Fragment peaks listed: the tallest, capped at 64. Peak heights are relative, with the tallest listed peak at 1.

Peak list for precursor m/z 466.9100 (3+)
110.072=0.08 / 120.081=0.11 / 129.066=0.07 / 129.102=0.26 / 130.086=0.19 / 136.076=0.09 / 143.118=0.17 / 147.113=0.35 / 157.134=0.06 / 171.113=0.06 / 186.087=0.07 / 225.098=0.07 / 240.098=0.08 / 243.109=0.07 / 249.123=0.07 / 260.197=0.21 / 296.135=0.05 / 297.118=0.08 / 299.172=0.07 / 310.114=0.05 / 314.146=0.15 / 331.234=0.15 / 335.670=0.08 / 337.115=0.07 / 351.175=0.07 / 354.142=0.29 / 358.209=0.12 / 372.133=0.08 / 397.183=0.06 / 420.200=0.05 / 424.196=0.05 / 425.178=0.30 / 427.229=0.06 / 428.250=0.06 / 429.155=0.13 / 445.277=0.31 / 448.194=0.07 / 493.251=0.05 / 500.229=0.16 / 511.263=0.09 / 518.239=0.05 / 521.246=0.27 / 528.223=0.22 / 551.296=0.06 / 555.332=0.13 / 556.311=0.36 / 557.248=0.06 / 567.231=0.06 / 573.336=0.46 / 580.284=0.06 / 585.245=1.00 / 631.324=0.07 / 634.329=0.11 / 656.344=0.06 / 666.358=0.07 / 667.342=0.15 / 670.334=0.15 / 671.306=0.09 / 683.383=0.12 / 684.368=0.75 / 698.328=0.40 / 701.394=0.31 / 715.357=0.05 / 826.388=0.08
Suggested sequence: M[+15.9949]SHGVGLQQNALK 99%
Modified residues: oxidation on M1
Elemental formula: C58H99N19O19S
Theoretical neutral mass: 1397.7085 Da
Error: -0.3 ppm
Matched intensity: 71%
Protein match: Homeobox protein Hox-D13 (HOXD13, P35453)
Protein positions: 140-152
Species: Homo sapiens
Observed mass: 1397.708 Da
Order taken from the database: M1-H3
What each peak is:
110.072=0.08 [H immonium] / 120.081=0.11 [?] / 129.066=0.07 [?] / 129.102=0.26 [y1-H2O] / 130.086=0.19 [y1-NH3] / 136.076=0.09 [?] / 143.118=0.17 [GL-CO internal] / 147.113=0.35 [y1] / 157.134=0.06 [?] / 171.113=0.06 [GL internal] / 186.087=0.07 [NA internal] / 225.098=0.07 [SH internal] / 240.098=0.08 [?] / 243.109=0.07 [QN internal] / 249.123=0.07 [?] / 260.197=0.21 [y2] / 296.135=0.05 [?] / 297.118=0.08 [?] / 299.172=0.07 [GLQ internal] / 310.114=0.05 [?] / 314.146=0.15 [QNA internal] / 331.234=0.15 [y3] / 335.670=0.08 [?] / 337.115=0.07 [?] / 351.175=0.07 [HGVG internal] / 354.142=0.29 [?] / 358.209=0.12 [?] / 372.133=0.08 [b3] / 397.183=0.06 [?] / 420.200=0.05 [?] / 424.196=0.05 [?] / 425.178=0.30 [?] / 427.229=0.06 [GLQQ internal] / 428.250=0.06 [y4-NH3] / 429.155=0.13 [b4] / 445.277=0.31 [y4] / 448.194=0.07 [?] / 493.251=0.05 [?] / 500.229=0.16 [a5] / 511.263=0.09 [?] / 518.239=0.05 [?] / 521.246=0.27 [b6-CH4SO] / 528.223=0.22 [b5] / 551.296=0.06 [?] / 555.332=0.13 [?] / 556.311=0.36 [y5-NH3] / 557.248=0.06 [a6] / 567.231=0.06 [b6-H2O] / 573.336=0.46 [y5] / 580.284=0.06 [?] / 585.245=1.00 [b6] / 631.324=0.07 [?] / 634.329=0.11 [b7-CH4SO] / 656.344=0.06 [?] / 666.358=0.07 [?] / 667.342=0.15 [?] / 670.334=0.15 [a7] / 671.306=0.09 [?] / 683.383=0.12 [?] / 684.368=0.75 [y6-NH3] / 698.328=0.40 [b7] / 701.394=0.31 [y6] / 715.357=0.05 [?] / 826.388=0.08 [b8]

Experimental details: Biological source: Homo sapiens. Experimental condition: strain: HEK293T; material: cells; method: Q Exactive, data-dependent MS/MS. Protein digestion was performed with trypsin. MS2 fragmentation method: HCD.